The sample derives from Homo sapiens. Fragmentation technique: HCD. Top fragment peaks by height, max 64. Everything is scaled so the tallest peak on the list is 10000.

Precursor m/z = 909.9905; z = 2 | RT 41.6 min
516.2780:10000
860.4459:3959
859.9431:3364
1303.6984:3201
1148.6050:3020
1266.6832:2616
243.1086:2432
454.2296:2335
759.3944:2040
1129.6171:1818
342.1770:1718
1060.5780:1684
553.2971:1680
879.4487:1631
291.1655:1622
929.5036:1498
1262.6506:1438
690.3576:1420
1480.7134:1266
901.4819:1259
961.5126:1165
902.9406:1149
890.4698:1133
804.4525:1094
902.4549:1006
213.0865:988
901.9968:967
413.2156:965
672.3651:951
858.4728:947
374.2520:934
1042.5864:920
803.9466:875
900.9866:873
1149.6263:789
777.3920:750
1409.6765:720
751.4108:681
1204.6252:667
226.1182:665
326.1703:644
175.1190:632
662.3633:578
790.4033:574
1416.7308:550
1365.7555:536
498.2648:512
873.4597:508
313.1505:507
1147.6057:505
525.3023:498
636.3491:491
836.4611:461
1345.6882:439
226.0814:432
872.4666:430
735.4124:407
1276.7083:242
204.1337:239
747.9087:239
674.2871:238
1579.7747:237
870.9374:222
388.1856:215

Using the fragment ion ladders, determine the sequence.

Precursor neutral mass is 1817.966 Da (m/z 909.9905, charge state 2+).

The y-ion series, read from the C-terminus, with a start of 19.018 (water plus a proton):
y2 204.1337: +185.1159 = a gap consistent with G + K
y3 291.1655: +87.0318 = S
y5 516.2780: +225.1125 = a gap consistent with P + Q
y? 672.3651: +156.0871 = a gap consistent with R, or G + V
y? 759.3944: +87.0293 = S
y? 858.4728: +99.0784 = V
y? 929.5036: +71.0308 = A
y? 1042.5864: +113.0828 = L/I
y? 1129.6171: +87.0307 = S
y? 1266.6832: +137.0661 = H
y? 1365.7555: +99.0723 = V
Final y -> MH+: 453.22 = a stretch of undetermined residues

b ions: N-terminus first, starting mass one proton (1.007):
b2 213.0865: +212.0792 = a gap consistent with D + P
b3 326.1703: +113.0838 = L/I
b4 454.2296: +128.0593 = Q
b5 553.2971: +99.0675 = V
b6 690.3576: +137.0605 = H
b7 777.3920: +87.0344 = S
b8 890.4698: +113.0778 = L/I
b9 961.5126: +71.0428 = A
b10 1060.5780: +99.0654 = V
b11 1147.6057: +87.0277 = S
b12 1204.6252: +57.0195 = G
b13 1303.6984: +99.0732 = V

The steps fix (212.0792 Da)LQVHSLAVSGV(225.1125 Da)S(185.1159 Da), where a mass stands for residues that they leave open. Mass does not tell L from I, so L stands for either.

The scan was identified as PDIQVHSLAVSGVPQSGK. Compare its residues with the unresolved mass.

212.0792: PD, 212.080 by calculation
225.1125: PQ, 225.111 by calculation
185.1159: GK, 185.116 by calculation
Whole peptide: calculated 1817.964 Da, measured 1817.966.

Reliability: firm
Peak assignments: y5 516.2780, b13 1303.6984, y13 1266.6832, b4 454.2296, y8 759.3944, y12 1129.6171, b10 1060.5780, b5 553.2971, y3 291.1655, y10 929.5036, b6 690.3576, parent-NH3(2+) 901.4819, b9 961.5126, b8 890.4698, y16(2+) iso1 804.4525, b2 213.0865, y7 672.3651, y9 858.4728, y11 1042.5864, y16(2+) 803.9466, parent-H2O(2+) 900.9866, b7 777.3920, b12 1204.6252, int(PQ) 226.1182, b3 326.1703, a6 662.3633, y14 1365.7555, y5-H2O 498.2648, int(PQS) 313.1505, b11 1147.6057, a5 525.3023, b8-H2O 872.4666, y2 204.1337